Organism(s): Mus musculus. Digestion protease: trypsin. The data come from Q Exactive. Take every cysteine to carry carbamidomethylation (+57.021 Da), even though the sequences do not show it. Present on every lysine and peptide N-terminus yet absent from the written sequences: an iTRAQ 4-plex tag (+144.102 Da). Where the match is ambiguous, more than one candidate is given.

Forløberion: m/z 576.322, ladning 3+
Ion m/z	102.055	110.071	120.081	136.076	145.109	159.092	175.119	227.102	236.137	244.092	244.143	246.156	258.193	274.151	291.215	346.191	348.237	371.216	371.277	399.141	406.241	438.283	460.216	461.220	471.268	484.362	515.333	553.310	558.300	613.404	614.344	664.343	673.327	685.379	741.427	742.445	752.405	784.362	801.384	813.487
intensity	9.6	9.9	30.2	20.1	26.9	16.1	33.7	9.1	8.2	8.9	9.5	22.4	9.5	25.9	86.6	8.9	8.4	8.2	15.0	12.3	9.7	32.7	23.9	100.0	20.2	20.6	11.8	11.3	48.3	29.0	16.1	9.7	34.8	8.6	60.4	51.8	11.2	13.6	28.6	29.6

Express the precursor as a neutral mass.
1725.944 Da. Working: subtract the proton mass 1.00728 from the m/z, then multiply by 3.

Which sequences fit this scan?
1. LLLEEALQDSPQAR [99%]

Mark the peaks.
imm E = 102.06; intact tag = 145.11; y1+ = 175.12; y4++ = 236.14; y2+ = 246.16; b1+ = 258.19; b2+ = 371.28; y4+ = 471.27; b3+ = 484.36; y5+ = 558.30; b4+ = 613.40; y6+ = 673.33; b5+ = 742.45; y7-NH3+ = 784.36; y7+ = 801.38; b6+ = 813.49